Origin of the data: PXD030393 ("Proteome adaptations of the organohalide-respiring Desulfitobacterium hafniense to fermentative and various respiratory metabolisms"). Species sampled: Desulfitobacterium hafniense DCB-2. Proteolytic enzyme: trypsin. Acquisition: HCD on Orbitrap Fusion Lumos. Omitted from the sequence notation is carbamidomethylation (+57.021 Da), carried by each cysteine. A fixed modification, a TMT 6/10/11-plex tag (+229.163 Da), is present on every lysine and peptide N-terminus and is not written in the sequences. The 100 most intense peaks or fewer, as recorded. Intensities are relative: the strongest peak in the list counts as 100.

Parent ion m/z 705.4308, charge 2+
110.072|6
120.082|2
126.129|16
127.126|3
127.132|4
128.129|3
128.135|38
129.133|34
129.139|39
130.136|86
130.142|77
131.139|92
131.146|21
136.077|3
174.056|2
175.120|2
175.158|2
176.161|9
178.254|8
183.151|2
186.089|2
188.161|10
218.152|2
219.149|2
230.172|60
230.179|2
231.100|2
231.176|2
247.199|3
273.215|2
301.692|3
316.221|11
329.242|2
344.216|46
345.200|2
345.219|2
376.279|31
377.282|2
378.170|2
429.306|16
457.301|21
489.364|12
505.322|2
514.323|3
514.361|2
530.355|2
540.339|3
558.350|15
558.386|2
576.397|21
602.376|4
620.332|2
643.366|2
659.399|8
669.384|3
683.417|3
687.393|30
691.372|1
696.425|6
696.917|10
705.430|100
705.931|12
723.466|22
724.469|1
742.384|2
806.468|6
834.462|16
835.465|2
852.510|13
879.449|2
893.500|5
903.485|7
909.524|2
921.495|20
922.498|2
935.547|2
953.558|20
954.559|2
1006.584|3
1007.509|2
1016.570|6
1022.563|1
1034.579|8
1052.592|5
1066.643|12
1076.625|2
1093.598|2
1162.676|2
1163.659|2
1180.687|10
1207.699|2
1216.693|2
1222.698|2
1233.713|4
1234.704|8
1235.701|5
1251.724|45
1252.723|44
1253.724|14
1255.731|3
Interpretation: NLTEFSLK
Assignment confidence: secure, 99%
Modifications: only the fixed ones; Precursor mass error: +9.8 ppm; Cleavages seen: 7 of 7; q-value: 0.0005; From protein: YlqD protein (Dhaf_0734, B8FW12); Taxon: Desulfitobacterium hafniense; Neutral mass: 1408.847 Da
Marked peaks: 376.28 y1, 489.36 y2, 576.40 y3, 723.47 y4, 852.51 y5, 953.56 y6, 1066.64 y7, 344.22 b1, 457.30 b2, 558.35 b3, 687.39 b4, 834.46 b5, 921.50 b6, 1034.58 b7, 558.39 y3-H2O, 935.55 y6-H2O, 540.34 b3-H2O, 669.38 b4-H2O, 903.49 b6-H2O, 1016.57 b7-H2O, 316.22 a1, 429.31 a2, 530.36 a3, 659.40 a4, 806.47 a5, 893.50 a6, 1006.58 a7, 696.43 prec-H2O 2+, 696.92 prec-NH3 2+, 705.43 prec 2+, 231.10 int. TE, 378.17 int. TEF, 120.08 immonium F, 230.17 cleaved tag, 126.13 reporter ion, 127.13 reporter ion, 127.13 reporter ion, 128.13 reporter ion, 128.14 reporter ion, 129.13 reporter ion, 129.14 reporter ion, 130.14 reporter ion, 130.14 reporter ion, 131.14 reporter ion, 131.15 reporter ion, 231.18 cleaved tag M+1, 345.22 b1 M+1, 377.28 y1 M+1, 705.93 prec 2+ M+1, 724.47 y4 M+1, 835.47 b5 M+1, 922.50 b6 M+1, 954.56 y6 M+1